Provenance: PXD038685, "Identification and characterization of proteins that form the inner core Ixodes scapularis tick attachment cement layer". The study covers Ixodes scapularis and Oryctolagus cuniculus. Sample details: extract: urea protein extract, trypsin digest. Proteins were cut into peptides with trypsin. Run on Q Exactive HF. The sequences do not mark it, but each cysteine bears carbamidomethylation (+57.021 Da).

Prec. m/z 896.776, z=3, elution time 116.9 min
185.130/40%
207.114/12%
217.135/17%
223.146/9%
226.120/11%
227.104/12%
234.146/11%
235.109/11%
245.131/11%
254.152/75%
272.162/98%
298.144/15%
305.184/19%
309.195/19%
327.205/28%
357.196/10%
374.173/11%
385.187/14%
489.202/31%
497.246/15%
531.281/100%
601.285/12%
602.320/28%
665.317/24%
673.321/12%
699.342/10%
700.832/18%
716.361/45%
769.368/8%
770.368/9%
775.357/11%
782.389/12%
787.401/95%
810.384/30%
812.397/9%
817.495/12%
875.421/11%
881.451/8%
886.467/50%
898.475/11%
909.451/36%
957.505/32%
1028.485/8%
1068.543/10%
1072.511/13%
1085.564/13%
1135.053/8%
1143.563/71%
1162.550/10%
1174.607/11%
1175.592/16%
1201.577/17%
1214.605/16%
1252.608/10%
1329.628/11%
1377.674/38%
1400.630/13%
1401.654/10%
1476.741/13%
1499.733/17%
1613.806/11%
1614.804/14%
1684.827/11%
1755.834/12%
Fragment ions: 185.13 -> b2, 217.14 -> int PF-28, 227.10 -> int PE, 234.15 -> y2, 245.13 -> int PF, 254.15 -> b3-18, 272.16 -> b3, 298.14 -> int APE, 305.18 -> y3, 374.17 -> int PFE, 489.20 -> int PFED, 531.28 -> y5, 602.32 -> y6, 673.32 -> int PFEDIA, 699.34 -> y7-17, 716.36 -> y7, 770.37 -> y8-17, 787.40 -> y8, 886.47 -> y9, 957.51 -> y10, 1068.54 -> y11-17, 1085.56 -> y11, 1135.05 -> y21-17^2+, 1143.56 -> y21^2+, 1214.61 -> y12, 1252.61 -> y23^2+, 1377.67 -> y13, 1476.74 -> y14, 1613.81 -> y15, 1614.80 -> y15 iso1, 1684.83 -> y16
Rank 1: LASMPFEDIAHVYEQAVANAPEASK (confidence 99%)
Mods: none | Chemical formula: C119H182N30O39S | Calculated mass: 2687.2901 Da | Share of listed intensity explained: 67% | Peptide ends: one end was not made by the enzyme | Residues whose order the peaks leave open: L1-A2, P5-I9, P21-E22, S24-K25